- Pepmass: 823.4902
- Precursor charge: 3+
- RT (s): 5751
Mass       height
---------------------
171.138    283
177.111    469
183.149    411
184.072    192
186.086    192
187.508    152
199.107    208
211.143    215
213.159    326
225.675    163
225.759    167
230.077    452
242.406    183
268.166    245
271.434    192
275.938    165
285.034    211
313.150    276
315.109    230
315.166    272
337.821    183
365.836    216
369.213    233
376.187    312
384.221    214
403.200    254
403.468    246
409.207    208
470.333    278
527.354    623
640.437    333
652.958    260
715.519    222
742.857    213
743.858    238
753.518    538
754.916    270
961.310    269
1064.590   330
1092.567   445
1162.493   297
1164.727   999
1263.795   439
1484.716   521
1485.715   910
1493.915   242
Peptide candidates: {"LFDVLVGANYIVPTNVLLGPLIK": 0.90}
Molecular formula: C119H194N26O30
Precursor error: +1.4 ppm
Matched intensity: 33%
Bond coverage: 8 of 22
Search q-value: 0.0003
Organism: Drosophila melanogaster
Order not fixed by the main ion series: L1-D3, V4-Y10, P13-V16, P20-K23
Fragment assignments:
m/z 470.333: y4
m/z 527.354: y5
m/z 640.437: y6
m/z 753.518: y7
m/z 1164.727: y11
m/z 1263.795: y12
m/z 376.187: b3
m/z 1092.567: b10
m/z 268.166: int LGP
m/z 313.150: int PTN
m/z 315.166: int TNV

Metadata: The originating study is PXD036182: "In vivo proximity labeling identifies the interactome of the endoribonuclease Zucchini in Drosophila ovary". organism=Drosophila melanogaster. Sample details: material: ovary; extract: streptavidin-enriched biotinylated peptides. Protease used: trypsin. Recorded with HCD fragmentation (instrument: Orbitrap Eclipse).